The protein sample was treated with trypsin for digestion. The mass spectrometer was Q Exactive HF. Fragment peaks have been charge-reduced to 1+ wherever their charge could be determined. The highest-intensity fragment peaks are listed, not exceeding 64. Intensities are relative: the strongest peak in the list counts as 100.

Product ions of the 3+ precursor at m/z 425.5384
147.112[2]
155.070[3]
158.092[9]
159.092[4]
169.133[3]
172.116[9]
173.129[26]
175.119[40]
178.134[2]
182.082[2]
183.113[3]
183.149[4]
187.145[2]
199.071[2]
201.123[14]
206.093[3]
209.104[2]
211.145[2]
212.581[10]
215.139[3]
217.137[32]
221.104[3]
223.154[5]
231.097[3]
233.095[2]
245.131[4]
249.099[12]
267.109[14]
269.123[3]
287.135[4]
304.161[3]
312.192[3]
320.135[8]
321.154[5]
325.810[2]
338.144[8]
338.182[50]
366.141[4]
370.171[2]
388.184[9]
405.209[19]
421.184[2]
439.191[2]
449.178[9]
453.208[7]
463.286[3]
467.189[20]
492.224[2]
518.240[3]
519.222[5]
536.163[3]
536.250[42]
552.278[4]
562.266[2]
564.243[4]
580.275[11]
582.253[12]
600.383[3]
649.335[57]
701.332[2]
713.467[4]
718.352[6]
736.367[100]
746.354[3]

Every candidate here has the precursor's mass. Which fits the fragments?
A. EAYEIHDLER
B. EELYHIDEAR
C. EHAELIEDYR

Option C.

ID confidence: 99%
Labelled peaks: y1 +R at 175.119 | y2 +Y at 338.182 | y3 +D at 453.208 | y4 +E at 582.253 | b2 +EH at 267.109 | b3 +A at 338.144 | b4 +E at 467.189 | b5 +L at 580.275 | y1-NH3 at 158.092 | y2-NH3 at 321.154 | y4-H2O at 564.243 | b2-H2O at 249.099 | b3-H2O at 320.135 | b4-H2O at 449.178 | b5-H2O at 562.266 | a4 at 439.191 | a5 at 552.278